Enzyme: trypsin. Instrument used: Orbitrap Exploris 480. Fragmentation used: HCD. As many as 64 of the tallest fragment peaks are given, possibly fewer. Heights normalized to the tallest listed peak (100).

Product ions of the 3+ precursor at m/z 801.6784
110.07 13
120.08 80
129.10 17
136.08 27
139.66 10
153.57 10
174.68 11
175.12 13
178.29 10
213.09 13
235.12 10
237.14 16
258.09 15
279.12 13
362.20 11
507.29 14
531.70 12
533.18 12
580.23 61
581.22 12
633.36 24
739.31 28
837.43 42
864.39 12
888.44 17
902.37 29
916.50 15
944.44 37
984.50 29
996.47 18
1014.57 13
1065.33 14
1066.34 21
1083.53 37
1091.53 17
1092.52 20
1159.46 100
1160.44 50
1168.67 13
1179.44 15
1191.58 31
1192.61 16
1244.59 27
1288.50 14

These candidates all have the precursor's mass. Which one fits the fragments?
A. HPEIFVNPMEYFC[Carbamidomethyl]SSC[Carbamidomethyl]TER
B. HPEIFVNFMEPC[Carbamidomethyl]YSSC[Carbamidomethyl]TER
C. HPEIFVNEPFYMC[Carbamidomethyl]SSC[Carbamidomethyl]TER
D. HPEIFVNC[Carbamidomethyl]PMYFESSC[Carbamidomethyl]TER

Candidate B, HPEIFVNFMEPC[Carbamidomethyl]YSSC[Carbamidomethyl]TER. Match counts for b and y ions: 5 for A, 12 for B, 5 for C and 5 for D.

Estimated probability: 0.99
Fragment annotation: y1 175.12 | y6 739.31 | y7 902.37 | y8++ 531.70 | y9 1159.46 | y9++ 580.23 | y10 1288.50 | b2 235.12 | b6++ 362.20 | b7 837.43 | b8 984.50 | b10 1244.59 | internal-PC[Carbamidomethyl] 258.09 | internal-FM 279.12 | imm. H 110.07 | imm. F 120.08 | imm. Y 136.08